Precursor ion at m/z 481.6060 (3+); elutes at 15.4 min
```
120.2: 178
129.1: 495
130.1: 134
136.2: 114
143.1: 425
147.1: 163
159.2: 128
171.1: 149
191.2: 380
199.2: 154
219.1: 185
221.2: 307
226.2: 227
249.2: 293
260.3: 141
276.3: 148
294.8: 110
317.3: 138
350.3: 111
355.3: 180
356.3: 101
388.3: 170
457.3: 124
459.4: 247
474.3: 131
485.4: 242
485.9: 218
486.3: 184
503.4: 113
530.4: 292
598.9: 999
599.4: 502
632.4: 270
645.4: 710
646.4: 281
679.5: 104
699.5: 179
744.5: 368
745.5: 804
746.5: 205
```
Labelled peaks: 645.4: y7; 129.1: y1-H2O; 744.5: y8; 530.4: y6; 646.4: y7 iso1; 459.4: y5; 485.4: y10++; 355.3: b3-H2O; 699.5: b6; 120.2: immonium F; 388.3: y4; 147.1: y1; 276.3: b2; 260.3: y2; 317.3: y3; 474.3: b4; 159.2: y3++; 457.3: b8++ or b4-NH3; 350.3: b6++
Call: FKPTPQVDAAAGLK
Confidence: very strong
Modified residues: none | Calculated monoisotopic mass: 1441.7929 Da | Precursor mass error: +2.3 ppm | Share of listed intensity explained: 43% | Source protein: Probable translation initiation factor IF-2 (infB, A9A2Z7) | Position in protein: 296-309 | Protein's organism: Nitrosopumilus maritimus

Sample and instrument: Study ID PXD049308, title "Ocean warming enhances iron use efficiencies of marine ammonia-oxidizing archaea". The sample was obtained from Nitrosopumilus maritimus SCM1. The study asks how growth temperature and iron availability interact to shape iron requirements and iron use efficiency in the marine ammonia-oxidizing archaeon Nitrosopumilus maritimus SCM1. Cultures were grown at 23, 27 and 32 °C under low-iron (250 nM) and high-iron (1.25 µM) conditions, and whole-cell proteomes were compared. The protease used was trypsin. The instrument in this experiment was Orbitrap Fusion. Fragment m/z values are accurate only to about 0.5.